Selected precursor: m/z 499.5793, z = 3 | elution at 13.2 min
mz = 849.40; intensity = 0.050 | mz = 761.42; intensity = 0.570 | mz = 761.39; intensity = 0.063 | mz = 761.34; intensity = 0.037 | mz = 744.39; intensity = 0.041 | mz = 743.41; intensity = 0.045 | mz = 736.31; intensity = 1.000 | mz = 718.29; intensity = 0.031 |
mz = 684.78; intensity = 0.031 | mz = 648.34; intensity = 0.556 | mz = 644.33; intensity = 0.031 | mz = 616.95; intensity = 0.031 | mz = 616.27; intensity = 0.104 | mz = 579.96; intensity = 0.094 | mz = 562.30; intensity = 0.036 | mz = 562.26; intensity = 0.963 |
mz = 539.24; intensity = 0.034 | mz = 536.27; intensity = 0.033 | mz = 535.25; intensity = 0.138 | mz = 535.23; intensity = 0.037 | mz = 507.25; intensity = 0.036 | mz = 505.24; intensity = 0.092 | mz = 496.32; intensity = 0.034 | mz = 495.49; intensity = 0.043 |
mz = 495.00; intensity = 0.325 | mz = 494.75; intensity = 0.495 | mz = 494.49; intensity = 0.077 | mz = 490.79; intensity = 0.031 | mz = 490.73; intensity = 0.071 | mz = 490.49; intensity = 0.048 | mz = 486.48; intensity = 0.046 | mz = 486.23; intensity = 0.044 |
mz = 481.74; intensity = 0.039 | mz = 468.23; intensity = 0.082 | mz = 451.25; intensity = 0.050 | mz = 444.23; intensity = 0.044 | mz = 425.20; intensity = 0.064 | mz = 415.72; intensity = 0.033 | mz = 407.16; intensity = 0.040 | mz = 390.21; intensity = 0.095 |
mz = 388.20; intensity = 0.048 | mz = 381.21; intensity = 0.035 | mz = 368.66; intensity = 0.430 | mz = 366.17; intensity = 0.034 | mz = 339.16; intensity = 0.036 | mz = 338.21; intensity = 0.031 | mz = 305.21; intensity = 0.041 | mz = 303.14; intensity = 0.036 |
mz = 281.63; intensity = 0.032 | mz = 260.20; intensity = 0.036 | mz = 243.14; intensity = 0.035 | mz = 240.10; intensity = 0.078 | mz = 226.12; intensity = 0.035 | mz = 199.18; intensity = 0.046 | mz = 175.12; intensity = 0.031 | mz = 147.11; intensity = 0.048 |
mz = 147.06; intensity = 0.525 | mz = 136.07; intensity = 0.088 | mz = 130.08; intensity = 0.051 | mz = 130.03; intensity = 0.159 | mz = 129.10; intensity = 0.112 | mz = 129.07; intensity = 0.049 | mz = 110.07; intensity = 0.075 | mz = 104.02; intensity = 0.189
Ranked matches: {"KNYELLC(pam)GDNTR": "high, 90%"}
Mass error: +4.8 ppm
Explained intensity: 57%
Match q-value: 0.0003
Source protein: Serotransferrin (TF, Q29443)
Position in protein: 244-255
Taxon: Bos taurus
Order not shown by the fragments: K1-N2, Y3-E4, N10-T11
Ion assignments:
175.12  y1
390.21  y3
505.24  y4
562.26  y5
281.63  y5++
736.31  y6
368.66  y6++
849.40  y7
425.20  y7++
481.74  y8++
243.14  b2
535.25  b4
648.34  b5
761.42  b6
381.21  b6++
468.23  b7++
718.29  y6-H2O
226.12  b2-NH3
388.20  b3-H2O
743.41  b6-H2O
744.39  b6-NH3
407.16  int. NYE
136.07  imm Y

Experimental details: Sample from Homo sapiens. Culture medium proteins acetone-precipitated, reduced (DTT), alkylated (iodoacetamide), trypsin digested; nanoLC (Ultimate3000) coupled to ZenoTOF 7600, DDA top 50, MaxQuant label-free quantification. Experimental condition: strain: SH-SY5Y; material: culture medium (secretome); differentiation: retinoic acid and BDNF; dose: 100 µg/mL; medium: DMEM with 10% FBS; method: nanoLC ZenoTOF 7600 DDA. The proteins were cleaved with trypsin. Fragmentation: HCD.